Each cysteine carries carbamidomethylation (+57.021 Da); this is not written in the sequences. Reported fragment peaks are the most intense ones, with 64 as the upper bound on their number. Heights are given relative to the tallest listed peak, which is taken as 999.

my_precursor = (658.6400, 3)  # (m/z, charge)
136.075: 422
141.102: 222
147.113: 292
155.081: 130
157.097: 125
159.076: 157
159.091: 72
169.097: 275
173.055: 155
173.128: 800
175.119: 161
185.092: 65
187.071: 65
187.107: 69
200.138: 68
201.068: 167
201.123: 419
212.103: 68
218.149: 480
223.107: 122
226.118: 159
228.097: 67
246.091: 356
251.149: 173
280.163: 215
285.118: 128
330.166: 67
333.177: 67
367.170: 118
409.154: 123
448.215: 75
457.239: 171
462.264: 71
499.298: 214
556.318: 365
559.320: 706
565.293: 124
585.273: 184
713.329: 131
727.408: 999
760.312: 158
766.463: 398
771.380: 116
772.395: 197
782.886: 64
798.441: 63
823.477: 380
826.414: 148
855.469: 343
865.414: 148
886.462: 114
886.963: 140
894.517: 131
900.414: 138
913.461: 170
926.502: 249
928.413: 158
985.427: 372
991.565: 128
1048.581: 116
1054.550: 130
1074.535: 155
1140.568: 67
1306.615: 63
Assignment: MNYMQNHQAGAPAPSLSR at M+1
Confidence in the match: probable, 85%
Could also be: something unlisted, unlikely, 15%
Modified residues: none; Molecular formula: C82H129N27O26S2; Calculated mass: 1971.9043 Da; Bonds covered: 9 of 17; Protein's organism: Homo sapiens; Precursor neutral mass: 1972.898 Da (M+1 peak)
Peak identities: 175.119 is y1, 462.264 is y4, 559.320 is y5, 280.163 is y5^2, 727.408 is y7, 798.441 is y8, 855.469 is y9, 926.502 is y10, 782.886 is y15^2, 246.091 is b2, 409.154 is b3, 226.118 is int GAP, 136.075 is Y immonium

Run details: Sample: Homo sapiens. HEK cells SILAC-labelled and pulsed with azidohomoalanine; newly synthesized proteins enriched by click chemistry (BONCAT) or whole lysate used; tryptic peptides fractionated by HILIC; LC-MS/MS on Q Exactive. Sample details: material: cultured cells; fraction: HILIC fraction 14. Proteins were proteolysed with trypsin. Method used for fragmentation: HCD.